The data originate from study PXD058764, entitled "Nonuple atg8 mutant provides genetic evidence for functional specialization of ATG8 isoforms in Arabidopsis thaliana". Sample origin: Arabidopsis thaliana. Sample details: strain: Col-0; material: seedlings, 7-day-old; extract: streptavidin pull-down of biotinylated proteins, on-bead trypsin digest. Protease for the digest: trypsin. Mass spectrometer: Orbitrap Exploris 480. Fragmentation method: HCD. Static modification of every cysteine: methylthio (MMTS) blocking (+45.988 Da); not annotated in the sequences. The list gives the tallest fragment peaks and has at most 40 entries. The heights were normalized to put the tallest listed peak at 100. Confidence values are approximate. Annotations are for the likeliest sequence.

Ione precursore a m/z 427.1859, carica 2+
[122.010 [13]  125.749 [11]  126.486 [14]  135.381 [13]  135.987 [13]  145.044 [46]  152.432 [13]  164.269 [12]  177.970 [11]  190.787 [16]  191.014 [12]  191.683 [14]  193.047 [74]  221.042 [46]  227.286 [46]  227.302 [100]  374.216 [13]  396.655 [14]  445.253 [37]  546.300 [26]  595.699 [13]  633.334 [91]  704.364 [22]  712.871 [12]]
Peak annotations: a1 (122.010) | a2 (193.047) | b2 (221.042) | y3 (374.216) | y4 (445.253) | y5 (546.300) | y6 (633.334) | y7 (704.364)
Top candidate: CASTAAQR
Estimated confidence: almost certain
Formula: C31H56N12O12S2 | Mass error: -1.1 ppm | Matched intensity: 47% | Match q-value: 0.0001